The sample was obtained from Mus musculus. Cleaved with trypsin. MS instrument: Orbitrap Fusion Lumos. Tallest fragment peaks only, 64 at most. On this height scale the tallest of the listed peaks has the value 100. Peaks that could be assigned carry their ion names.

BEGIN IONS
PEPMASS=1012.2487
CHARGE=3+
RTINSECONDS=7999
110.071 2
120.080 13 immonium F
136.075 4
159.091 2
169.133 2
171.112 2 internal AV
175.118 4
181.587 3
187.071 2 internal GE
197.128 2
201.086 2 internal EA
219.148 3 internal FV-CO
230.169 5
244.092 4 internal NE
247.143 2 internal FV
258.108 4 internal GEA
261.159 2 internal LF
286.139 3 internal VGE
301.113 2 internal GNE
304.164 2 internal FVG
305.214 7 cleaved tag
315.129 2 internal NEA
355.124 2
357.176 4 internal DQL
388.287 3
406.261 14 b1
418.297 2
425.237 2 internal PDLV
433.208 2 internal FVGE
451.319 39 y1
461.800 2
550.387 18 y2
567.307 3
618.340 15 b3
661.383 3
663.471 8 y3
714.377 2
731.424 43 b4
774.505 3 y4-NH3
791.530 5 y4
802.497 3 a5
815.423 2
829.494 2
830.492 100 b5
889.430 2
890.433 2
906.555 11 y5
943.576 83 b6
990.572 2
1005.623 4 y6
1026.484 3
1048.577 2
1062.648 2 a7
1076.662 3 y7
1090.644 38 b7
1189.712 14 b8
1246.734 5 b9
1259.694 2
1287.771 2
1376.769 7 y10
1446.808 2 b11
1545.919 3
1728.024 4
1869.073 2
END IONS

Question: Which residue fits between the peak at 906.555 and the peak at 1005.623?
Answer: For a gap of 99.068, the match is valine (V), with residue mass 99.068.

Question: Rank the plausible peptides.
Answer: (+304.21)-TPDLVLFVGEALVGNEAVDQLVK(+304.21)
Estimated probability: 0.99
Other possibilities: none close

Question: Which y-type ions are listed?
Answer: y1, y2, y3, y4, y5, y6, y7 and y10.